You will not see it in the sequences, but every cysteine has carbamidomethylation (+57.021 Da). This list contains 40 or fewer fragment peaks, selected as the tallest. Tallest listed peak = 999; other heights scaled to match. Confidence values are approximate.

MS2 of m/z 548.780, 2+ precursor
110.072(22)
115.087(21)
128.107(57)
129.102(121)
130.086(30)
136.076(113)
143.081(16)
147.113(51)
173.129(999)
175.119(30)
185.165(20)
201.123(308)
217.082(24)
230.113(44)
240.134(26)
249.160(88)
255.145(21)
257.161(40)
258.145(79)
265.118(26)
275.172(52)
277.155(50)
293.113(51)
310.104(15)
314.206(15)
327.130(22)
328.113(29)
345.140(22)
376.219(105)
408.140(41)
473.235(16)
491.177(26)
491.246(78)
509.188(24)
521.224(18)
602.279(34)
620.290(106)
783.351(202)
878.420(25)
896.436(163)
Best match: TVIYEDTQK (secure)
PTMs: none; Molecular formula: C48H77N11O18; From protein: SFRICE_011904 (LOC118278152, A0A2H1VYK8); Precursor neutral mass: 1095.545 Da; Order taken from the database: T1-V2
Fragment ions: 129.10 is y1-18, 130.09 is y1-17, 136.08 is Y immonium, 147.11 is y1, 173.13 is a2, 201.12 is b2, 217.08 is int DT, 230.11 is int TQ, 249.16 is int IY-28, 257.16 is y2-18, 258.15 is y2-17, 265.12 is int YE-28, 275.17 is y2, 277.16 is int IY, 293.11 is int YE, 314.21 is b3, 327.13 is int DTQ-18, 345.14 is int DTQ, 376.22 is y3, 408.14 is int YED, 473.24 is y4-18, 491.25 is y4, 509.19 is int YEDT, 521.22 is int IYED, 602.28 is y5-18, 620.29 is y5, 783.35 is y6, 878.42 is y7-18, 896.44 is y7

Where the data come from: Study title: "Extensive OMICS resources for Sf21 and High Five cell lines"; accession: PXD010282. The study's record names Spodoptera frugiperda and Trichoplusia ni. Proteogenomic resource study building genome assemblies and gene predictions for the insect cell lines Sf21 (Spodoptera frugiperda) and High Five (Trichoplusia ni). Deep proteomes of each cell line were acquired to validate predicted genes; there is no experimental treatment. The sample: strain: Sf21; material: cells; extract: tryptic peptides, high pH reversed-phase prefractionated; method: MaxQuant Andromeda peak list, HCD FTMS. Protease used: trypsin. Processing: isotope clusters collapsed and converted to charge 1; other peaks left as measured.